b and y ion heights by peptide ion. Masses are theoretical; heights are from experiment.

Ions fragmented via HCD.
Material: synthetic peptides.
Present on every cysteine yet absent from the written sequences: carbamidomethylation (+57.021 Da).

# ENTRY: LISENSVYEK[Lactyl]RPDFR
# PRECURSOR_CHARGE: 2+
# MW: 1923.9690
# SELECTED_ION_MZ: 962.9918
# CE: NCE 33
175.119 <11> = y1
227.175 <7> = b2
314.207 <2> = b3
322.187 <100> = y2
534.267 <9> = y4
591.799 <2> = y8²⁺
741.870 <8> = y11²⁺
849.908 <5> = y13²⁺
890.484 <6> = y6
906.450 <1> = y14²⁺
906.457 <1> = b8
1391.717 <4> = b11
1603.796 <45> = b13

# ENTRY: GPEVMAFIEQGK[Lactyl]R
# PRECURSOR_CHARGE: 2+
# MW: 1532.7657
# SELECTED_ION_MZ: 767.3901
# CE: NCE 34
155.081 <31> = b2
175.119 <33> = y1
284.124 <62> = b3
375.235 <3> = y2
383.193 <19> = b4
432.257 <11> = y3
514.233 <3> = b5
560.315 <19> = y4
585.270 <6> = b6
689.358 <31> = y5
690.353 <9> = y11²⁺
732.339 <4> = b7
802.442 <37> = y6
949.510 <66> = y7
1020.547 <88> = y8
1151.588 <100> = y9
1250.656 <29> = y10
1379.699 <11> = y11

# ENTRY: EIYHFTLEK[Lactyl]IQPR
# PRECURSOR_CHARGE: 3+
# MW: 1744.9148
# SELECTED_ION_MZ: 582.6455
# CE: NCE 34
175.119 <51> = y1
243.134 <6> = b2
272.172 <66> = y2
357.219 <4> = y5²⁺
400.230 <62> = y3
513.314 <100> = y4
543.256 <11> = b4
690.325 <13> = b5
713.430 <55> = y5
752.401 <13> = y11²⁺
791.372 <19> = b6
842.473 <35> = y6
904.456 <8> = b7
955.557 <7> = y7
1033.499 <26> = b8
1056.605 <5> = y8
1203.673 <11> = y9
1233.615 <5> = b9

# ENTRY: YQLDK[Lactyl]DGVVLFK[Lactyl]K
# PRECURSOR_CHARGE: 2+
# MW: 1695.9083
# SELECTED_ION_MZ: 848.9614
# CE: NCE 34
147.113 <13> = y1
292.129 <100> = b2
347.229 <57> = y2
405.213 <10> = b3
494.297 <48> = y3
496.240 <2> = b8²⁺
520.240 <7> = b4
607.381 <45> = y4
706.450 <32> = y5
720.356 <3> = b5
805.518 <4> = y6
835.383 <2> = b6
862.540 <30> = y7
977.567 <30> = y8
991.473 <1> = b8
1090.542 <2> = b9
1177.683 <19> = y9
1292.710 <33> = y10
1405.794 <37> = y11

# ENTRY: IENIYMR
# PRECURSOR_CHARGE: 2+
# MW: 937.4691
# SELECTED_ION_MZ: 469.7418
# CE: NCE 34
175.119 <68> = y1
243.134 <32> = b2
306.159 <9> = y2
357.177 <13> = b3
469.223 <28> = y3
470.261 <75> = b4
582.307 <25> = y4
696.350 <100> = y5
825.392 <70> = y6

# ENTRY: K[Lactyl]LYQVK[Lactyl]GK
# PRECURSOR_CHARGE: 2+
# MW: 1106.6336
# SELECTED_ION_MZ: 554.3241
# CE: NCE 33
147.113 <9> = y1
204.134 <17> = y2
314.207 <21> = b2
397.724 <1> = y6²⁺
404.250 <44> = y3
477.271 <13> = b3
503.319 <30> = y4
605.329 <4> = b4
631.377 <17> = y5
704.398 <5> = b5
794.441 <100> = y6
904.514 <1> = b6
907.525 <24> = y7

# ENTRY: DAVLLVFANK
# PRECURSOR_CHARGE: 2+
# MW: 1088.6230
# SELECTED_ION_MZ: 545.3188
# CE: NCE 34
147.113 <7> = y1
187.071 <100> = b2
261.156 <38> = y2
286.140 <94> = b3
332.193 <38> = y3
346.211 <1> = y6²⁺
399.224 <21> = b4
452.287 <1> = y8²⁺
479.261 <63> = y4
512.308 <6> = b5
578.330 <58> = y5
611.376 <1> = b6
691.414 <76> = y6
804.498 <75> = y7
903.566 <12> = y8

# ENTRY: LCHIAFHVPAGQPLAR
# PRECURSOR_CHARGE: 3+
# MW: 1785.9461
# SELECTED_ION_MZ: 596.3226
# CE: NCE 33
175.119 <14> = y1
274.122 <5> = b2
405.235 <21> = y8²⁺
411.181 <10> = b3
440.218 <25> = b7²⁺
454.769 <2> = y9²⁺
456.293 <18> = y4
524.265 <4> = b4
584.352 <2> = y5
595.302 <7> = b5
641.373 <16> = y6
712.410 <15> = y7
742.370 <17> = b6
757.423 <4> = y14²⁺
809.463 <100> = y8
879.429 <13> = b7
908.531 <5> = y9
978.498 <5> = b8
1045.590 <3> = y10
1263.696 <4> = y12

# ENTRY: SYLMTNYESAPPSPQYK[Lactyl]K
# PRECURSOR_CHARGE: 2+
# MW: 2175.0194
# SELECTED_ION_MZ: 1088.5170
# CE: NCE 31
147.113 <10> = y1
251.103 <17> = b2
347.229 <8> = y2
364.187 <29> = b3
495.227 <4> = b4
510.292 <5> = y3
596.275 <2> = b5
638.351 <3> = y4
710.318 <3> = b6
735.404 <28> = y5
822.436 <2> = y6
873.381 <5> = b7
919.488 <7> = y7
1002.424 <1> = b8
1016.541 <100> = y8
1087.578 <22> = y9
1174.610 <12> = y10
1303.653 <7> = y11
1441.630 <1> = b13
1466.716 <5> = y12
1580.759 <6> = y13
1681.807 <1> = y14
1812.847 <1> = y15

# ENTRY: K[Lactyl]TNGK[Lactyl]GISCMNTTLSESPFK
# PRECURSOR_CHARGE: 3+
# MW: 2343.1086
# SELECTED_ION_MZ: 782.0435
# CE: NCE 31
147.113 <41> = y1
294.181 <35> = y2
302.171 <18> = b2
337.179 <4> = b5²⁺
365.690 <15> = b6²⁺
391.234 <100> = y3
404.216 <3> = y7²⁺
416.214 <22> = b3
422.232 <9> = b7²⁺
465.748 <31> = b8²⁺
473.235 <26> = b4
478.266 <56> = y4
607.309 <17> = y5
668.305 <1> = b11²⁺
673.352 <40> = b5
694.341 <98> = y6
707.821 <7> = y12²⁺
730.373 <43> = b6
751.337 <3> = y13²⁺
807.425 <73> = y7
843.457 <21> = b7
908.472 <73> = y8
930.489 <18> = b8
964.958 <2> = y17²⁺
1009.520 <35> = y9
1123.563 <49> = y10
1254.604 <14> = y11
1436.651 <7> = b12

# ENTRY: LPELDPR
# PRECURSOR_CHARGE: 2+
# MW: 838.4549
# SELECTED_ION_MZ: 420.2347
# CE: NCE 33
175.119 <11> = y1
211.144 <3> = b2
272.172 <100> = y2
340.187 <6> = b3
363.693 <2> = y6²⁺
387.199 <1> = y3
453.271 <1> = b4
500.283 <2> = y4
568.298 <2> = b5
629.325 <5> = y5
726.378 <4> = y6

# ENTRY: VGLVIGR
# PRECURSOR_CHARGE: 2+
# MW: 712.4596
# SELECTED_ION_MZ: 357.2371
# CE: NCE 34
157.097 <17> = b2
175.119 <43> = y1
232.140 <17> = y2
270.181 <36> = b3
345.224 <57> = y3
444.293 <65> = y4
557.377 <23> = y5
614.398 <100> = y6

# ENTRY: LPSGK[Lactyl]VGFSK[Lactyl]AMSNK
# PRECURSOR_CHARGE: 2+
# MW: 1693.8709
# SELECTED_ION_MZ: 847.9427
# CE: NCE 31
147.113 <45> = y1
211.144 <24> = b2
261.156 <26> = y2
298.176 <21> = b3
348.188 <48> = y3
355.198 <14> = b4
419.210 <2> = y7²⁺
479.228 <34> = y4
521.255 <1> = y9²⁺
550.265 <30> = y5
555.314 <37> = b5
608.832 <2> = b11²⁺
654.382 <25> = b6
670.848 <2> = y11²⁺
699.358 <3> = y12²⁺
711.404 <6> = b7
750.381 <9> = y6
791.401 <57> = y14²⁺
837.413 <34> = y7
858.472 <9> = b8
984.482 <25> = y8
1041.503 <100> = y9
1140.572 <45> = y10
1145.620 <6> = b10
1216.657 <7> = b11
1340.688 <6> = y11
1347.698 <2> = b12
1397.709 <16> = y12
1484.741 <20> = y13

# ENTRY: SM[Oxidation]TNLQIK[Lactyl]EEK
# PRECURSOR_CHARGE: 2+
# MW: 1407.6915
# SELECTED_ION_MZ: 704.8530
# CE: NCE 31
147.113 <40> = y1
235.075 <100> = b2
276.155 <60> = y2
336.122 <13> = b3
359.703 <2> = y5²⁺
405.198 <23> = y3
450.165 <10> = b4
563.249 <12> = b5
605.314 <62> = y4
718.398 <50> = y5
804.392 <1> = b7
846.457 <51> = y6
959.541 <42> = y7
1073.584 <45> = y8
1133.551 <1> = b9
1174.631 <68> = y9
1262.593 <1> = b10